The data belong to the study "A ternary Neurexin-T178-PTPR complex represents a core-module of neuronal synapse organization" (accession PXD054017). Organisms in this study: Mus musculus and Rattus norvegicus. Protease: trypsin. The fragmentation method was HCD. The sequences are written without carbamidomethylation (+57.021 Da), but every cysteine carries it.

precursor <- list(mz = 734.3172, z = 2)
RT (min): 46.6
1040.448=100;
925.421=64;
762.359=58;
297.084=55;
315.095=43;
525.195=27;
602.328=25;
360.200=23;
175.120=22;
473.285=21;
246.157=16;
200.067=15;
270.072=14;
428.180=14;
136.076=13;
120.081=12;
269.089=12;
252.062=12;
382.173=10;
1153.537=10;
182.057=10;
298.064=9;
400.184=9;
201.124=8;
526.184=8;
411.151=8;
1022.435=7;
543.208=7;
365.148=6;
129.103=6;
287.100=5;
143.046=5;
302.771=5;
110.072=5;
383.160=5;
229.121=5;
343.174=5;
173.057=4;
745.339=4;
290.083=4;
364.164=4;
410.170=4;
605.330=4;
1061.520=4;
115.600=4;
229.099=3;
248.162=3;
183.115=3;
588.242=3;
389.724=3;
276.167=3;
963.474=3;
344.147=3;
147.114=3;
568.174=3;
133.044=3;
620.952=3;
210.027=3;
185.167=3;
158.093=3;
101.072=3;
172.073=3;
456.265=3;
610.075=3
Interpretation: (+27.99)-NGDIDYCELNAR, 0.55 / something else, 0.45
Precursor neutral mass: 1466.620 Da
Annotated peaks:
1040.45  y8
925.42  y7
762.36  y6
297.08  b3-H2O
315.10  b3
525.20  b5-H2O
602.33  y5
360.20  y3
175.12  y1
473.29  y4
246.16  y2
200.07  b2
428.18  b4
136.08  immonium Y
1153.54  y9
182.06  b2-H2O
400.18  a4
201.12  internal DI-CO
526.18  b5-NH3
411.15  b4-NH3
1022.44  y8-H2O
543.21  b5
287.10  a3
143.05  b1
229.12  internal DI
343.17  y3-NH3
173.06  internal GD
745.34  y6-NH3
290.08  internal CE
410.17  b4-H2O
344.15  internal DID
568.17  internal DYCE
133.04  immonium C(cam)
158.09  y1-NH3
172.07  a2